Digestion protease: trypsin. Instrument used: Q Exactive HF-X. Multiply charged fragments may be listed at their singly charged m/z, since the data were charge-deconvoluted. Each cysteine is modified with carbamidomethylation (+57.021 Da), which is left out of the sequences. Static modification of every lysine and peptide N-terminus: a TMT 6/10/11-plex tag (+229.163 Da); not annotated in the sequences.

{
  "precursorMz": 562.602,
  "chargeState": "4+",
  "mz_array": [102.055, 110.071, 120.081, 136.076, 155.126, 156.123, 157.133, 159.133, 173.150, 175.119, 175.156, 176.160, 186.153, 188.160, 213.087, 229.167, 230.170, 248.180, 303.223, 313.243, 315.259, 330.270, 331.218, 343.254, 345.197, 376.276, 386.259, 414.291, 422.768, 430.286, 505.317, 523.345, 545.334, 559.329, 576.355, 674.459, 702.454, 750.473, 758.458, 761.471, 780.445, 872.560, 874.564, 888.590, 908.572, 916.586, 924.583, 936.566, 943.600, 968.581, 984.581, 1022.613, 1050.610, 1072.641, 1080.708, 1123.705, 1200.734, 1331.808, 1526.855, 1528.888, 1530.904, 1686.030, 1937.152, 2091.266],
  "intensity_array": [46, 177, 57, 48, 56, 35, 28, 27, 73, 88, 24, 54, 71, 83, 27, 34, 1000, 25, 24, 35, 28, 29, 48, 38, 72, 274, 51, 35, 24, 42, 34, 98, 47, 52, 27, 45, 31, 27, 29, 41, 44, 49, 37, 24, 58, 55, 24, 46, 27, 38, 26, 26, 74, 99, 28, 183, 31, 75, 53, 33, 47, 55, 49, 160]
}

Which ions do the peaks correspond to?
[(376.276, "y(1)"), (505.317, "y(2)"), (780.445, "y(4)"), (1331.808, "y(7)"), (331.218, "b(1)"), (430.286, "b(2)"), (559.329, "b(3)"), (916.586, "b(4)"), (936.566, "b(10)++"), (303.223, "a(1)"), (888.590, "a(4)"), (102.055, "E immonium"), (120.081, "F immonium"), (230.170, "cleaved tag")]

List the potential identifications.
#1 TVEKPPKFQEK, probability 99%

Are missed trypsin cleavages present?
1 left uncut: after K7.

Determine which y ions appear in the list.
y1, y2, y4 and y7.

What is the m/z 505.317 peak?
The peak at m/z 505.317 belongs to y(2), i.e. the last 2 residues (EK), charge 1+.